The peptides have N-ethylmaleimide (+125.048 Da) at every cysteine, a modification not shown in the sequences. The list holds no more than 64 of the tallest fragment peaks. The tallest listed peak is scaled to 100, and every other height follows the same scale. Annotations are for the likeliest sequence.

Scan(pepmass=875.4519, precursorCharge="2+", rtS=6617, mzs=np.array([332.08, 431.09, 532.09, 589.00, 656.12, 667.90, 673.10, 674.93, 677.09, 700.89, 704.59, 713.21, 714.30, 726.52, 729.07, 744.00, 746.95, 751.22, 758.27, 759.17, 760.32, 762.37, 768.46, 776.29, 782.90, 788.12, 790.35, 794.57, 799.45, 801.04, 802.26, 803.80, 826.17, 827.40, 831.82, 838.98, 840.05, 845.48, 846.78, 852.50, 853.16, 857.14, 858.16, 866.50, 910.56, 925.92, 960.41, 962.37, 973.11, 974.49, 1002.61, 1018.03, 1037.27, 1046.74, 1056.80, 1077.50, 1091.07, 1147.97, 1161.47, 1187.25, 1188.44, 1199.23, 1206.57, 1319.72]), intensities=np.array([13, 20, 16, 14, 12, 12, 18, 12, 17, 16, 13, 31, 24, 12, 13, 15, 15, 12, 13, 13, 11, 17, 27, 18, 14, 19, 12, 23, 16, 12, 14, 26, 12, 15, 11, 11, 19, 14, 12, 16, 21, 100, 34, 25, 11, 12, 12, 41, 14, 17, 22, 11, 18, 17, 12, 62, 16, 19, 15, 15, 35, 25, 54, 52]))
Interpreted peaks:
962.37  y8
1077.50  y9 +D
1206.57  y10 +E
1319.72  y11 +L
332.08  b3 +MEA
431.09  b4 +V
673.10  b6 +LE
788.12  b7 +D
1161.47  b10 +PYI
866.50  p-H2O 2+
Leading candidate: MEAVLEDPYILITDK
Est. probability: 0.90
Modified residues: none; Calculated mass: 1748.8906 Da; Bond coverage: 6 of 14; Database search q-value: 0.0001; Neutral mass: 1748.889 Da; Order not fixed by the main ion series: M1-A3, P8-I10, L11-K15

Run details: Enzymatic digestion was performed using trypsin. Tandem mass spectra were obtained on Orbitrap Fusion Lumos by means of CID fragmentation. Fragments were measured at unit resolution, so match them within 0.5 m/z.